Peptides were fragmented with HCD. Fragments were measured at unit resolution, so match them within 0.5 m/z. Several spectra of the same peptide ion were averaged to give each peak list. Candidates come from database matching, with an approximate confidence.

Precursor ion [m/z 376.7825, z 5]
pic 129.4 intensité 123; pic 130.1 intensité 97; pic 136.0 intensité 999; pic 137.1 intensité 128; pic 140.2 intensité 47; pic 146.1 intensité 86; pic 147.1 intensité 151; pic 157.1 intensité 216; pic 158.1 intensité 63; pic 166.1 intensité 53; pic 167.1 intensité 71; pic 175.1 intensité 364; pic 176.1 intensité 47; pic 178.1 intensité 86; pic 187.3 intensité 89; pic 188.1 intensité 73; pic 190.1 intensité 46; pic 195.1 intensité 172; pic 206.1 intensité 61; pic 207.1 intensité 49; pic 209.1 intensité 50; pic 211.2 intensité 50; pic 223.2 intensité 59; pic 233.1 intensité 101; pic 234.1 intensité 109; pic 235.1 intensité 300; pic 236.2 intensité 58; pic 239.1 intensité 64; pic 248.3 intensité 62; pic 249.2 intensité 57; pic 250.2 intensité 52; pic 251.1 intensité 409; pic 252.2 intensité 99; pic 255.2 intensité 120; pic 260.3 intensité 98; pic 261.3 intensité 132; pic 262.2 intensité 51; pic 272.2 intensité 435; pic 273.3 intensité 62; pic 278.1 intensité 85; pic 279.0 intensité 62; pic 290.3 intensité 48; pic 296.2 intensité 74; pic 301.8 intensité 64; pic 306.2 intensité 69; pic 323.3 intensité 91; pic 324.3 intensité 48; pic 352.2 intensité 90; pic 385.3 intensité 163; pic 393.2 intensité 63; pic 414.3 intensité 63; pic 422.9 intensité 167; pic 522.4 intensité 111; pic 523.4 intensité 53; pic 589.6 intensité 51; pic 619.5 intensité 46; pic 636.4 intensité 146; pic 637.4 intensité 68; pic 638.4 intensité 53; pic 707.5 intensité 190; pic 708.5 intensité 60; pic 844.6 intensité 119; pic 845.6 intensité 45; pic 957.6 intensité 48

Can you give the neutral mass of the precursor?
Multiplying (m/z − 1.00728) by 5 gives a neutral mass of 1878.876 Da.

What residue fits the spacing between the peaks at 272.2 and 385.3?
Spacing 113.1 -> leucine or isoleucine (L/I), residue mass 113.1.

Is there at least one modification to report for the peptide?
No, nothing to report.

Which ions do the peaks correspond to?
y2 272.2 | y3 385.3 | y4 522.4 | y5 636.4 | y6 707.5 | y7 844.6 | y7²⁺ 422.9 | y8 957.6 | y2-NH3 255.2 | y5-NH3 619.5 | y1 or a2 175.1 | immonium Y 136.0 | y5 isotope 637.4 | y6 isotope 708.5 | y7 isotope 845.6

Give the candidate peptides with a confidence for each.
SDYDFGHTLHANHLPR, probability 99%

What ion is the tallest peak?
m/z 136.0, ion immonium Y, the immonium ion of tyrosine.